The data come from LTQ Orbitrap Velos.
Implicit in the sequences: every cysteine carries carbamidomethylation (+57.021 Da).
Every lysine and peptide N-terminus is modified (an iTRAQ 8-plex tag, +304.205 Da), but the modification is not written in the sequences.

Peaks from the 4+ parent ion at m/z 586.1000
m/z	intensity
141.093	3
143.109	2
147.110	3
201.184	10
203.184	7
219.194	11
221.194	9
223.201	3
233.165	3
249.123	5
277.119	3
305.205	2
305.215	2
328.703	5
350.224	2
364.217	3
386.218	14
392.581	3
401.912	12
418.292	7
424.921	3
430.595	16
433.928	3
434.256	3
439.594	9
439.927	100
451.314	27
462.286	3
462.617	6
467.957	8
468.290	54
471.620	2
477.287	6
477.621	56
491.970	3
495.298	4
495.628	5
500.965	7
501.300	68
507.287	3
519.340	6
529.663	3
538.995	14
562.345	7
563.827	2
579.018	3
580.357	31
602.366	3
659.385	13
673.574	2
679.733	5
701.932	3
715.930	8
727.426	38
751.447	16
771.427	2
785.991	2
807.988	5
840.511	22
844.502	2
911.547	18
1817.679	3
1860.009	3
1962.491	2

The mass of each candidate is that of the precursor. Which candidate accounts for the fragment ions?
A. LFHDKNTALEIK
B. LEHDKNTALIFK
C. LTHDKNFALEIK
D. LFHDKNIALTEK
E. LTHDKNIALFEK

(E)
Matching the b and y ions to the spectrum gives 2 for A, 2 for B, 11 for C, 3 for D and 22 for E.

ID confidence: 0.99
What each peak is: [(249.123, "internal FE-CO"), (277.119, "internal FE"), (305.215, "intact tag"), (328.703, "b3^2"), (364.217, "y3^2"), (386.218, "b4^2"), (401.912, "b5^3"), (418.292, "b1"), (439.927, "b6^3"), (451.314, "y1"), (477.621, "b7^3"), (501.300, "b8^3"), (519.340, "b2"), (538.995, "b9^3"), (562.345, "y2-H2O"), (580.357, "y2"), (602.366, "b5^2"), (659.385, "b6^2"), (715.930, "b7^2"), (727.426, "y3"), (751.447, "b8^2"), (771.427, "b4"), (785.991, "y8^2"), (807.988, "b9^2"), (840.511, "y4"), (911.547, "y5")]